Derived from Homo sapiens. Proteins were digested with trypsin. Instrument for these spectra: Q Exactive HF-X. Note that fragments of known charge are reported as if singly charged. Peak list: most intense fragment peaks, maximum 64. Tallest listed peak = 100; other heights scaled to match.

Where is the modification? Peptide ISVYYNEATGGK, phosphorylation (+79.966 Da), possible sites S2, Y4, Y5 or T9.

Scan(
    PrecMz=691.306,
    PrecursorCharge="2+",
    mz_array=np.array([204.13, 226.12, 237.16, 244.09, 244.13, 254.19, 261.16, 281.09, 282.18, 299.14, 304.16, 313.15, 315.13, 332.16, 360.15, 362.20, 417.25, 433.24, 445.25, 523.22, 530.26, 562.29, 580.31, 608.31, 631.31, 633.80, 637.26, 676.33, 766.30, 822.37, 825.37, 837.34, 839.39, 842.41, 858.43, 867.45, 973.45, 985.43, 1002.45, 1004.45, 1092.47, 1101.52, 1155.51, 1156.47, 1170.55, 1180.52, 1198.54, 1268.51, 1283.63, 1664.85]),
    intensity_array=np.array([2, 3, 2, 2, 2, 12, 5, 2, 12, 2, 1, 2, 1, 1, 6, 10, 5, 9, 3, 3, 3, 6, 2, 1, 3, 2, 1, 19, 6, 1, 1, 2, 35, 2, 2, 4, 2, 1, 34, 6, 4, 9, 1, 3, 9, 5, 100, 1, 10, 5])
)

b2 at 281.09, y9 at 1002.45 and y10 at 1101.52 will fit S2 but will not fit Y4. Checked against y8 at 839.39, y9 at 1002.45 and y10 at 1101.52: S2 fits, no fit for Y5. The observation of y7 at 676.33, y8 at 839.39 and y9 at 1002.45 is consistent with S2 and inconsistent with T9. S2 carries the modification: IS[Phospho]VYYNEATGGK.

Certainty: confident
Ions assigned: 204.13 y2, 244.09 internal NE, 244.13 y3-NH3, 261.16 y3, 281.09 b2, 282.18 b3-H3PO4, 315.13 internal NEA, 362.20 y4, 433.24 y5, 445.25 b4-H3PO4, 562.29 y6, 608.31 b5-H3PO4, 676.33 y7, 822.37 y8-NH3, 839.39 y8, 985.43 y9-NH3, 1002.45 y9, 1101.52 y10, 1170.55 y11-H3PO4, 1268.51 y11